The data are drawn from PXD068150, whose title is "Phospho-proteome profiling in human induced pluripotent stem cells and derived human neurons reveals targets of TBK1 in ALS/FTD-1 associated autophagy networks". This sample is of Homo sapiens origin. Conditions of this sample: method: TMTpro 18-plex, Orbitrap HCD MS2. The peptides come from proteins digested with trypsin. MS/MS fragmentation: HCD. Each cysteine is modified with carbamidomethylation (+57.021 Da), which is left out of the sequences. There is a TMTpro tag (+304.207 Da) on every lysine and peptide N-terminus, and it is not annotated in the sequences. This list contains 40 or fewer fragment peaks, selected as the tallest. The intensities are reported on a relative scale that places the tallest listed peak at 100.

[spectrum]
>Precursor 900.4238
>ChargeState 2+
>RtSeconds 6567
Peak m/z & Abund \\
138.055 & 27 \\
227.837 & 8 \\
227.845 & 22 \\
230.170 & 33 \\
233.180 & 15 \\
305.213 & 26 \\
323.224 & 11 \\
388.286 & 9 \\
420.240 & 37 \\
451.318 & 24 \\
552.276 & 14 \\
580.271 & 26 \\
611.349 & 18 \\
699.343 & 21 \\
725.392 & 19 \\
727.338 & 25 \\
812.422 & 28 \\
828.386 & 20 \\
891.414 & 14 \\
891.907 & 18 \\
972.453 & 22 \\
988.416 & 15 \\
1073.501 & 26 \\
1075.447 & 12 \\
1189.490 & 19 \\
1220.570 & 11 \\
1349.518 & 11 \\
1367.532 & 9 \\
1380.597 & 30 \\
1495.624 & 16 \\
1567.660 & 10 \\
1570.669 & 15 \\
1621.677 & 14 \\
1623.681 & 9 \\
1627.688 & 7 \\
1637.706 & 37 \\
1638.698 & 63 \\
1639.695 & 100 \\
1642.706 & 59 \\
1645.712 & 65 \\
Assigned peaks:
- y1 +K, 451.318
- y2 +C, 611.349
- y3 +N, 725.392
- y4 +S, 812.422
- y5 +C, 972.453
- y6 +T, 1073.501
- y7 +F, 1220.570
- y8 +C, 1380.597
- b1 +D, 420.240
- b2 +C, 580.271
- b3 +F, 727.338
- b4 +T, 828.386
- b5 +C, 988.416
- b6 +S, 1075.447
- b7 +N, 1189.490
- b8 +C, 1349.518
- a2, 552.276
- a3, 699.343
- parent-H2O²⁺, 891.414
- parent-NH3²⁺, 891.907
- whole tag, 305.213
First choice: DCFTCSNCK, 99%
PTMs: only the fixed ones
Formula: C61[13C]14H120N16[15N]4O24S3
Monoisotopic mass: 1798.8298 Da
Error: +1.8 ppm
Share of listed intensity explained: 45%
Bonds covered: 8 of 8
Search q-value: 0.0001
Residues the ladder does not order: none